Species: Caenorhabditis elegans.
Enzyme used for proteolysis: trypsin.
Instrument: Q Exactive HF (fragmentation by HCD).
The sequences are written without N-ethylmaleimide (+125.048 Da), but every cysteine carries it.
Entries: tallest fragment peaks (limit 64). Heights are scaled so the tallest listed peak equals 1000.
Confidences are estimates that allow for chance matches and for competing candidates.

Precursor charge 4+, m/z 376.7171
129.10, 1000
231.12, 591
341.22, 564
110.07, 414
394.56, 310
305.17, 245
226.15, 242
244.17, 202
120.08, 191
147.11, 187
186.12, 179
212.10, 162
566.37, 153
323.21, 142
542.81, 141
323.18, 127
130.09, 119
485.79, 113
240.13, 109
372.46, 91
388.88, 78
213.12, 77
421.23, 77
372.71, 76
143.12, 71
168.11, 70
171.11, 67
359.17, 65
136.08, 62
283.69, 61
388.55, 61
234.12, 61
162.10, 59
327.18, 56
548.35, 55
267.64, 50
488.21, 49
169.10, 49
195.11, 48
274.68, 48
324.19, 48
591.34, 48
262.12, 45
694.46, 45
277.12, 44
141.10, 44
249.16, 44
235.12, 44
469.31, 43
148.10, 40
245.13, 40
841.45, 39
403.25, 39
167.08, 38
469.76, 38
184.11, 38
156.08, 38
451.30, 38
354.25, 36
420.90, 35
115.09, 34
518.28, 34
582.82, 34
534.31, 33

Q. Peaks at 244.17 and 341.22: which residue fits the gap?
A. Observed difference: 97.05. Matching residue: proline (P). Residue mass: 97.05.

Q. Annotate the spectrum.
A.
  147.11 y_1
  244.17 y_2
  341.22 y_3
  171.11 y_3++
  469.31 y_4
  566.37 y_5
  283.69 y_5++
  694.46 y_6
  485.79 y_8++
  542.81 y_9++
  591.34 y_10++
  394.56 y_10+++
  186.12 b_2
  323.18 b_3
  162.10 b_3++
  267.64 b_5++
  388.55 b_10+++
  420.90 b_11+++
  129.10 y_1-H2O
  130.09 y_1-NH3
  226.15 y_2-H2O
  323.21 y_3-H2O
  451.30 y_4-H2O
  403.25 y_7-H2O++
  582.82 y_10-NH3++
  168.11 b_2-H2O
  169.10 b_2-NH3
  305.17 b_3-H2O
  372.46 prec-NH3++++
  184.11 PN-CO internal
  195.11 PP internal
  212.10 PN internal
  234.12 NF-CO internal
  235.12 HP internal
  262.12 NF internal
  277.12 FE internal
  354.25 KPK internal
  359.17 PNF internal
  488.21 PNFE internal
  110.07 immonium H
  120.08 immonium F
  372.71 prec-NH3++++ isotope
  388.88 b_10+++ isotope

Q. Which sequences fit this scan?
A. GKHPNFEKPKPPK - 99%